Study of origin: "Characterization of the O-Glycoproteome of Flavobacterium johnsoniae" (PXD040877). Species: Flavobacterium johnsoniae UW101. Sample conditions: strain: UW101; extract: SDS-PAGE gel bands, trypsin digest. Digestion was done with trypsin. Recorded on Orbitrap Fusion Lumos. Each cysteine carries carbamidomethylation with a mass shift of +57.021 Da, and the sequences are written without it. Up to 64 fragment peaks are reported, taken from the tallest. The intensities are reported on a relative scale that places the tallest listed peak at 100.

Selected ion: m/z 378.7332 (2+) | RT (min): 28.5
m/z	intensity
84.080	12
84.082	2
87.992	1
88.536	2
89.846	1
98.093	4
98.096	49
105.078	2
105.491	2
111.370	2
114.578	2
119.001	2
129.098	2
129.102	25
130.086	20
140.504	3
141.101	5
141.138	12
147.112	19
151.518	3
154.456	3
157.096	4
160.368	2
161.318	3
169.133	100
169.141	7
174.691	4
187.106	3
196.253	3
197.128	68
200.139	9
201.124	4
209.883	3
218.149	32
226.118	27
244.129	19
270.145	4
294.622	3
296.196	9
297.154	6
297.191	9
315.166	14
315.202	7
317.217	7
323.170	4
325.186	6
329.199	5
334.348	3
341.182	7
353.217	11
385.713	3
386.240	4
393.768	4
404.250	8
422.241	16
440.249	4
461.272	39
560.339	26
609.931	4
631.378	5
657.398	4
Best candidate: [+26.0157]-VAVGSVAK (probable, 90%)
PTMs: an acetaldehyde adduct on the N-terminus
Calculated monoisotopic mass: 755.4541 Da
Precursor mass error: -3.0 ppm
Matched intensity: 79%
Protein: SusC-like TonB-dependent receptor (Fjoh_0403, A5FMY7)
Residues: 534-541
Organism: Flavobacterium johnsoniae
Observed mass: 755.452 Da
Order not shown by the fragments: none
Peak assignments: [(84.080, "imm K-NH3"), (98.096, "a1"), (129.102, "y1-H2O"), (130.086, "y1-NH3"), (147.112, "y1"), (157.096, "int(VG)"), (169.133, "a2"), (187.106, "int(SV)"), (197.128, "b2"), (200.139, "y2-H2O"), (201.124, "y2-NH3"), (218.149, "y2"), (226.118, "int(VGS-H2O)"), (244.129, "int(VGS)"), (296.196, "b3"), (315.166, "int(AVGS)"), (317.217, "y3"), (353.217, "b4"), (386.240, "y4-H2O"), (404.250, "y4"), (422.241, "b5-H2O"), (440.249, "b5"), (461.272, "y5"), (560.339, "y6"), (631.378, "y7")]